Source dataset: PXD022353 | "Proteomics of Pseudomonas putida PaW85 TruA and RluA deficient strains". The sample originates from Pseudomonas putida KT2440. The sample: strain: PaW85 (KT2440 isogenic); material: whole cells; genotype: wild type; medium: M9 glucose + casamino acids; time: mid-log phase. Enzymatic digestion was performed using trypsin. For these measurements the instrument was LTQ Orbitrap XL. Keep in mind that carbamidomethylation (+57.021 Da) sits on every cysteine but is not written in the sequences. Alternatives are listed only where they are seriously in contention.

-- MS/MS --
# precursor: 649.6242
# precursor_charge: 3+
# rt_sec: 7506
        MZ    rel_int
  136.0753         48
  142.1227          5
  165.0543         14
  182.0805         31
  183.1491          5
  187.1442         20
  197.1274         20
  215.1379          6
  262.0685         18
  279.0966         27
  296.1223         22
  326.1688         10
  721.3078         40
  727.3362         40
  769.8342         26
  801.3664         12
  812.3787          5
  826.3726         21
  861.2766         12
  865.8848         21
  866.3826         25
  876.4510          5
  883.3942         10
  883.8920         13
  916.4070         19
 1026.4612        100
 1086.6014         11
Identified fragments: imm Y at 136.0753 | b13++ at 721.3078 | y1+ at 182.0805 | y2-NH3+ at 279.0966 | b14++ at 769.8342 | y2+ at 296.1223 | b15++ at 826.3726 | b16++ isotope at 883.8920 | b8+ at 861.2766 | y9+ at 1086.6014 | internal DPI at 326.1688 | b16++ at 883.3942 | y7+ at 876.4510
Putative peptide: GGGHCMTCPIVRDPINY
Chance of being right: 90%
Runners-up: none close
Modifications: only the fixed ones
Monoisotopic mass: 1945.8597 Da
Intensity explained: 47%
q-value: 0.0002
Organism: Pseudomonas putida
Residues whose order the peaks leave open: G1-C8, P9-I10, V11-D13